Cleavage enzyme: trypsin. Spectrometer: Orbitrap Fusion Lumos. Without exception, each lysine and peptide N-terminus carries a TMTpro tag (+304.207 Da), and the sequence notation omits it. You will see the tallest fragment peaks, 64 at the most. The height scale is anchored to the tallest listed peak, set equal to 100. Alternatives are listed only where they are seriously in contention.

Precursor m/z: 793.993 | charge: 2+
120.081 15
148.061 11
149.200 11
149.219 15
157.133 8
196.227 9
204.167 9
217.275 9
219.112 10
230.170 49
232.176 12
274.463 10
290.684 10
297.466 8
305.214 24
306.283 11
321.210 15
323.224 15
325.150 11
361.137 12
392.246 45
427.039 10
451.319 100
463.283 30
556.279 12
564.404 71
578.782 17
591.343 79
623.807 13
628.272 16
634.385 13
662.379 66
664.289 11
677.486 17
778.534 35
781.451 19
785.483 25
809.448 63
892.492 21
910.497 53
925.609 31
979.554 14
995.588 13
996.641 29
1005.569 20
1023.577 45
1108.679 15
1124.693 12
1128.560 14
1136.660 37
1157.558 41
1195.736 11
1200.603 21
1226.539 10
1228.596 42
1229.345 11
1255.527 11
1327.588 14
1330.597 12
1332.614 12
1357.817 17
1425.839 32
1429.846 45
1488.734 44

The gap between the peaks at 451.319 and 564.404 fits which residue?
The residue matching the gap of 113.085 is leucine or isoleucine (L/I), residue mass 113.084.

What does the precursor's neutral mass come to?
By the relation M = (m/z − 1.00728) × 2, M is 1585.971 Da.

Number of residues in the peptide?
A total of 9 residues.

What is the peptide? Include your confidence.
SAQAFTLLK
Confidence: 0.99

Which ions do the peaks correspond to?
y(1)+ 451.319; b(3)+ 591.343; y(2)+ 564.404; b(4)+ 662.379; b(5)+ 809.448; b(6)+ 910.497; b(1)+ 392.246; b(7)+ 1023.577; b(8)+ 1136.660; y(4)+ 778.534; y(5)+ 925.609; b(2)+ 463.283; y(6)+ 996.641; prec-NH3++ 785.483; cleaved tag 305.214; b(6)-H2O+ 892.492; b(7)-H2O+ 1005.569; a(5)+ 781.451; y(3)+ 677.486; immonium F 120.081; a(4)+ 634.385; a(7)+ 995.588; y(7)+ 1124.693; y(8)+ 1195.736; internal AF 219.112

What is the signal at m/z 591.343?
That's b(3)+ at m/z 591.343, in other words the first 3 residues (SAQ), charge 1+.

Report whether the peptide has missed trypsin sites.
None were missed.